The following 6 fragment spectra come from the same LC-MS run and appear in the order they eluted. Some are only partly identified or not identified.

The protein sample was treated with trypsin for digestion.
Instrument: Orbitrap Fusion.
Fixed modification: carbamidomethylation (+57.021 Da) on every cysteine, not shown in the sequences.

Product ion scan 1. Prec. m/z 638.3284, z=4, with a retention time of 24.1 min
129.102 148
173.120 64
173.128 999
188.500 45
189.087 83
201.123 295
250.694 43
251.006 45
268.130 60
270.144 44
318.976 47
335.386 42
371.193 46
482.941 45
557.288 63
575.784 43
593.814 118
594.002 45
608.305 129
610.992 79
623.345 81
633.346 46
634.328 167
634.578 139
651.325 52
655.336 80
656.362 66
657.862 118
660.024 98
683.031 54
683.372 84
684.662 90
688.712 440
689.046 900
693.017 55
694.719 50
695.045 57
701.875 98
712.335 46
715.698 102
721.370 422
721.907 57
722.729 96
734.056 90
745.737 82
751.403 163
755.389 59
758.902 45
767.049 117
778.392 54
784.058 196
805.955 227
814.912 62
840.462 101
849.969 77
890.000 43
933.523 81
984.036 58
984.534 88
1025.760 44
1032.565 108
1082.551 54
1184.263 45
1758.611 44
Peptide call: TVSTPTSVS[+79.9663]PAKKPRPNAPGHQGR
Posterior probability: 90%
Molecular formula: C105H177N36O36P
Calculated monoisotopic mass: 2549.2864 Da
Precursor mass error: -0.7 ppm
Matched intensity: 43%
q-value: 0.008
Stretches of unproven order: T1-V2, S3-T4, P5-T6, S7-S9, P10-A11, P14-A18, P19-R24
Peak annotations:
651.325	y6
593.814	y11^2+
657.862	y12^2+
721.907	y13^2+
805.955	y15^2+
655.336	y18^3+
721.370	y20^3+
784.058	y22^3+
201.123	b2
840.462	y16-H3PO4^2+
890.000	y17-H3PO4^2+
933.523	y18-H3PO4^2+
984.036	y19-H3PO4^2+
1032.565	y20-H3PO4^2+
270.144	b3-H2O
371.193	b4-H2O
755.389	b8-H2O
173.128	a2
189.087	int ST
633.346	int PRPNAP
984.534	y19-H3PO4^2+ iso1

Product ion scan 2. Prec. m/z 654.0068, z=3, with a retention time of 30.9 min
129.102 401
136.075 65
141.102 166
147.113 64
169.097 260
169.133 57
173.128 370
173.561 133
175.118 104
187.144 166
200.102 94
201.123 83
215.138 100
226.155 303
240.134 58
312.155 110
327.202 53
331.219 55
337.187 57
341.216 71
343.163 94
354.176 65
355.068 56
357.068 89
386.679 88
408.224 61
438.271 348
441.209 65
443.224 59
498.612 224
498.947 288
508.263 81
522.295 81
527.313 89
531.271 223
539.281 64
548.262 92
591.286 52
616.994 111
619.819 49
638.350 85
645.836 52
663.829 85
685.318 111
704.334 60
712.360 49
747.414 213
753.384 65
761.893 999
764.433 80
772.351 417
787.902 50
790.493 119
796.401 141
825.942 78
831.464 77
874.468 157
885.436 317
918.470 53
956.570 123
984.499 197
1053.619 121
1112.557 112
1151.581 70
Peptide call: SLPAPAANSPPS[+79.9663]PVRPPPK
Posterior probability: 95%
Molecular formula: C85H139N24O27P
Calculated monoisotopic mass: 1958.9979 Da
Precursor mass error: +0.3 ppm
Matched intensity: 33%
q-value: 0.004
Stretches of unproven order: S1-L2, P3-A4, P5-A6, A7-N8, S9-S12, P13-R15
Peak annotations:
147.113	y1
341.216	y3
438.271	y4
790.493	y7
619.819	y11^2+
712.360	y13^2+
796.401	y15^2+
201.123	b2
129.102	y1-H2O
226.155	y2-H2O
956.570	y9-H3PO4
1053.619	y10-H3PO4
527.313	y10-H3PO4^2+
747.414	y15-H3PO4^2+
831.464	y17-H3PO4^2+
173.128	a2
240.134	int APA
337.187	int PAPA
354.176	int PAAN
408.224	int PAPAA
441.209	int PAANS

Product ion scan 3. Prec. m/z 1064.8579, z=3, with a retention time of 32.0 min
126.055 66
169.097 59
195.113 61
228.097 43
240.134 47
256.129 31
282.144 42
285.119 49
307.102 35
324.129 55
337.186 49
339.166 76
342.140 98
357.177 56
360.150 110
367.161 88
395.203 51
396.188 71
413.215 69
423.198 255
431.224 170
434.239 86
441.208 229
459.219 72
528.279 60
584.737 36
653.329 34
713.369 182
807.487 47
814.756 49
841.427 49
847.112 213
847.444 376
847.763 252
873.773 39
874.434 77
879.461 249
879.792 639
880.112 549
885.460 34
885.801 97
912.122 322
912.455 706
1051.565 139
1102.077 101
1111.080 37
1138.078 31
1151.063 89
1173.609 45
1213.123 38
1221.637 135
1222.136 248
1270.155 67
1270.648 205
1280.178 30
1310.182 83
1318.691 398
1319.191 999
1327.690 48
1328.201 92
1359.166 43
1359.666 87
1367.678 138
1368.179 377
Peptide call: GGSTGVPPPAAPAMIEQEKRS[+79.9663]PLQPQQQGR
Posterior probability: 80%
Peak annotations:
713.369	y6
841.427	y7
1051.565	y9
1151.063	y19^2+
1367.678	y24^2+
360.150	b5
459.219	b6
653.329	b8
1102.077	y19-H3PO4^2+
1221.637	y22-H3PO4^2+
1270.155	y23-H3PO4^2+
1318.691	y24-H3PO4^2+
1359.166	y24-NH3^2+
285.119	b4-H2O
342.140	b5-H2O
441.208	b6-H2O
874.434	b11-H2O
431.224	a6
240.134	int PAA
337.186	int PPAA
434.239	int PPPAA
1222.136	y22-H3PO4^2+ iso1
1319.191	y24-H3PO4^2+ iso1
1359.666	y24-NH3^2+ iso1
1368.179	y24^2+ iso1

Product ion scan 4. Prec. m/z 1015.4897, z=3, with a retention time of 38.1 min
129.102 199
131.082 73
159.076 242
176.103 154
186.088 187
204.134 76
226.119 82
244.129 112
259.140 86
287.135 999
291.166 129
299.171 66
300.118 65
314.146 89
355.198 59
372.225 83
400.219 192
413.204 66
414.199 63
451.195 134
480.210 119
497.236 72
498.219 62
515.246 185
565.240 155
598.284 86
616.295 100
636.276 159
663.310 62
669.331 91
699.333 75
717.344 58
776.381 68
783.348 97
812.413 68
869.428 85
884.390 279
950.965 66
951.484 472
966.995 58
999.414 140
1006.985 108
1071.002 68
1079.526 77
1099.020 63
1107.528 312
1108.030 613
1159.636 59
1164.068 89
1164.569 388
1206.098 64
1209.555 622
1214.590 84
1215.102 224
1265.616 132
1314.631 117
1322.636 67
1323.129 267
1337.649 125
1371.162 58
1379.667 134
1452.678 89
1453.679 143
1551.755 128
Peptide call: TGQLDTSLGQQ[+0.9840]YSIVDKPIDTFANCSGK
Posterior probability: 45%
Alternatives: TGQLDTSLGQ[+0.9840]QYSIVDKPIDTFANCSGK (confidence 45%)
Peak annotations (top candidate):
204.134	y2
291.166	y3
451.195	y4
565.240	y5
636.276	y6
783.348	y7
884.390	y8
999.414	y9
1209.555	y11
1337.649	y12
669.331	y12^2+
1452.678	y13
1551.755	y14
776.381	y14^2+
1215.102	y22^2+
1265.616	y23^2+
1323.129	y24^2+
1379.667	y25^2+
159.076	b2
287.135	b3
400.219	b4
515.246	b5
616.295	b6
129.102	y1-H2O
1371.162	y25-NH3^2+
497.236	b5-H2O
498.219	b5-NH3
598.284	b6-H2O
131.082	a2
259.140	a3
372.225	a4
186.088	int GQ
244.129	int DK
299.171	int GQL
414.199	int GQLD
1453.679	y13 iso1

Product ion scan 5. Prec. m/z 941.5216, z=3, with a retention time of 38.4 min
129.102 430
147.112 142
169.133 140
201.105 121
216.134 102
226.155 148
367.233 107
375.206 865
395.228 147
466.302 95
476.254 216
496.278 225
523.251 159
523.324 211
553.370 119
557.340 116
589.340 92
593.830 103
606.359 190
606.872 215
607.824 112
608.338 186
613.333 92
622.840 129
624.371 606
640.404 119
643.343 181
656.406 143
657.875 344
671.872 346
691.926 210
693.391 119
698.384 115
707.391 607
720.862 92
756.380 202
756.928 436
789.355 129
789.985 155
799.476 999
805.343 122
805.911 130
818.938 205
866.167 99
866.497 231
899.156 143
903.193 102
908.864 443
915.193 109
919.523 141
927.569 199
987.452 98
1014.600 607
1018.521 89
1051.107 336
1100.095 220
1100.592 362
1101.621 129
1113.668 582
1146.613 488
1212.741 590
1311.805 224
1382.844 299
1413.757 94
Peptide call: KPPSITPPTSAS[+79.9663]PVAVVVSKPILTPMK
Posterior probability: 65%
Alternatives: KPPSITPPTS[+79.9663]ASPVAVVVSKPILTPMK (confidence 30%)
Peak annotations (top candidate):
147.112	y1
375.206	y3
476.254	y4
589.340	y5
799.476	y7
927.569	y8
1014.600	y9
1113.668	y10
557.340	y10^2+
1212.741	y11
606.872	y11^2+
1311.805	y12
656.406	y12^2+
1382.844	y13
691.926	y13^2+
789.985	y15^2+
1100.095	y21^2+
226.155	b2
523.324	b5
624.371	b6
919.523	b9
720.862	b14^2+
756.380	b15^2+
805.911	b16^2+
129.102	y1-H2O
1051.107	y21-H3PO4^2+
1101.621	y22-H3PO4^2+
606.359	b6-H2O
1146.613	b12-H3PO4
671.872	b14-H3PO4^2+
707.391	b15-H3PO4^2+
756.928	b16-H3PO4^2+
908.864	precursor-H3PO4^3+
216.134	int SK
367.233	int PVAV
395.228	int PPSI
466.302	int PVAVV
496.278	int PPSIT
1100.592	y21^2+ iso1

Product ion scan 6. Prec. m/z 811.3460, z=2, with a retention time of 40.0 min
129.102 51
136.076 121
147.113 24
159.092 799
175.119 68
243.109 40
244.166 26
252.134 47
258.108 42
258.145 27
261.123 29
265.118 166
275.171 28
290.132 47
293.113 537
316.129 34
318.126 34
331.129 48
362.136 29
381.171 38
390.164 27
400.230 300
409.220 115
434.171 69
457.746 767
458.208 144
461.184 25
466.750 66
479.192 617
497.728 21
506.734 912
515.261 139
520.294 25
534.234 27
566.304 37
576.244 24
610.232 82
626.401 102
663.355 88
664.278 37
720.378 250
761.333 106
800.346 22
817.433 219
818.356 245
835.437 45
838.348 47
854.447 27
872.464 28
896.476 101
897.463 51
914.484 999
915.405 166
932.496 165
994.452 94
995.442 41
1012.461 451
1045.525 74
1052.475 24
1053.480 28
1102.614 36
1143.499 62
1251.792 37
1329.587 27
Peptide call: YEWMPPGPPS[+79.9663]PQR
Posterior probability: 98%
Molecular formula: C71H101N18O22PS
Calculated monoisotopic mass: 1620.6796 Da
Precursor mass error: -1.3 ppm
Matched intensity: 85%
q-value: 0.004
Stretches of unproven order: Y1-E2, P9-S10, P11-Q12
Peak annotations:
175.119	y1
400.230	y3
664.278	y5
761.333	y6
381.171	y6^2+
818.356	y7
915.405	y8
458.208	y8^2+
1012.461	y9
506.734	y9^2+
1143.499	y10
1329.587	y11
293.113	b2
479.192	b3
610.232	b4
566.304	y5-H3PO4
663.355	y6-H3PO4
720.378	y7-H3PO4
800.346	y7-H2O
817.433	y8-H3PO4
409.220	y8-H3PO4^2+
914.484	y9-H3PO4
994.452	y9-H2O
995.442	y9-NH3
457.746	y9-H3PO4^2+
497.728	y9-H2O^2+
1045.525	y10-H3PO4
461.184	b3-H2O
265.118	a2
252.134	int PPG
290.132	int WM-CO
316.129	int EW
318.126	int WM
136.076	immonium Y
159.092	immonium W